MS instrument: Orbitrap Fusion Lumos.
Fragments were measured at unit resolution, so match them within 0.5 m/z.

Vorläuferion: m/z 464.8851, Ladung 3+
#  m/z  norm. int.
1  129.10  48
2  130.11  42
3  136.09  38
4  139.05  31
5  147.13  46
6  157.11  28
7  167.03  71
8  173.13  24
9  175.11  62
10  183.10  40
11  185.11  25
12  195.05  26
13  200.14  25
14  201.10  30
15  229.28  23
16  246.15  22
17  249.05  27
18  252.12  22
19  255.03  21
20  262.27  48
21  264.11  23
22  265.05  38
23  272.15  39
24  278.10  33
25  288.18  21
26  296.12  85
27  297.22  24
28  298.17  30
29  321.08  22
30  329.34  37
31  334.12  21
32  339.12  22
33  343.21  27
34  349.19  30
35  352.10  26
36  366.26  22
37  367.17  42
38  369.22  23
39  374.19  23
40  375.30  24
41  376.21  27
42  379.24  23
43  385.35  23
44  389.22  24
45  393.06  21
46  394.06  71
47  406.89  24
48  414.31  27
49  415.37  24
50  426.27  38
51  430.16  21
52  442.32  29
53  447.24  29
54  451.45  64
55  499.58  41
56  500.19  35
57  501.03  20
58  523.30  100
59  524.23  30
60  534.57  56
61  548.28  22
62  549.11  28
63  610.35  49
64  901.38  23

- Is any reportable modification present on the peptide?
  Yes, modified as follows: phosphorylation on S4.

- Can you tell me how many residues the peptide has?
  The peptide is 14 residues long.

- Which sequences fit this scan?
  1. GGLS[Phospho]PPGHSPGPPR (prob. 0.99)

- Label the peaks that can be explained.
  {"157.11": "y1-H2O", "175.11": "y1", "185.11": "y3++", "200.14": "a3", "262.27": "y5++", "272.15": "y2", "343.21": "b8-H3PO4++", "369.22": "y3", "374.19": "y7++", "426.27": "y4", "451.45": "y9++", "499.58": "y10++", "523.30": "y5", "524.23": "y5 13C", "548.28": "b7-H3PO4", "610.35": "y6", "901.38": "y9"}

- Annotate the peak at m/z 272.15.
  m/z 272.15 = y2; the last 2 residues (PR), charge 1+.